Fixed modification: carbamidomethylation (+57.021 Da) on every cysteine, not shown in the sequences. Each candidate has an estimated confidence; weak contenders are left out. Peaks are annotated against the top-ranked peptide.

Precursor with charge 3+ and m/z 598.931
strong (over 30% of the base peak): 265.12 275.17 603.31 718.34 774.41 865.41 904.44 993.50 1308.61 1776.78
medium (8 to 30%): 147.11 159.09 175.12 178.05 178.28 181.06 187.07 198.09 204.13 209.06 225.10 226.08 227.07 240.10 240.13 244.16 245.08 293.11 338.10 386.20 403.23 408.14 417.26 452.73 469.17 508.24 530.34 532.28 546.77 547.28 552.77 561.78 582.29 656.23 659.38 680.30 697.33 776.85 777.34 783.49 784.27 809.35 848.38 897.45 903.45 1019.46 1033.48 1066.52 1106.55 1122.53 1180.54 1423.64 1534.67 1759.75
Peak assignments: 147.11 y1+ +K, 204.13 y2+ +G, 275.17 y3+ +A, 403.23 y4+ +Q, 532.28 y5+ +E, 603.31 y6+ +A, 718.34 y7+ +D, 865.41 y8+ +F, 993.50 y9+ +K, 1122.53 y10+ +E, 561.78 y10++, 1308.61 y12+ +GE, 1423.64 y13+ +D, 386.20 y4-NH3+, 848.38 y8-NH3+, 552.77 y10-H2O++, 1534.67 y14-H2O+, 225.10 b2-H2O+, 226.08 b2-NH3+, 469.17 b4-H2O+, 784.27 b7-H2O+, 187.07 internal GE, 227.07 internal ED-H2O, 245.08 internal ED
Candidates, best first:
* QNEDGEEKFDAEQAGK (prob. 99%)
Modifications: none; Molecular formula: C73H111N21O32; Theoretical neutral mass: 1793.7704 Da; Share of listed intensity explained: 44%; Bonds covered: 12 of 15; From protein: ATP-dependent RNA helicase DDX24 (Ddx24, Q9ESV0); Residues: 353-368; Organism: Mus musculus; Order not fixed by the main ion series: Q1-E3, G5-E6

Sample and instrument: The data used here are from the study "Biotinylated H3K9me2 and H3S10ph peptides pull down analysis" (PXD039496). The origin of the sample is Mus musculus. Mouse spermatogonial stem cells were differentiated in vitro for 48 h by co-culture with testicular somatic cells, and lysates were used for pull-down with biotinylated histone H3 peptides. Unmodified H3, H3K9me2 and H3S10ph peptide baits (three replicates each) were compared to identify modification-specific binding proteins. Sample conditions: strain: EGFP-SSC cell line; material: spermatogonial stem cell lysate; time: 48 h differentiation co-culture; extract: biotin-streptavidin peptide pull-down, on-bead digest. Proteins were digested with trypsin. Mass spectrometer used: Orbitrap Fusion Lumos. Charge deconvolution was applied to those fragments whose charge was readable.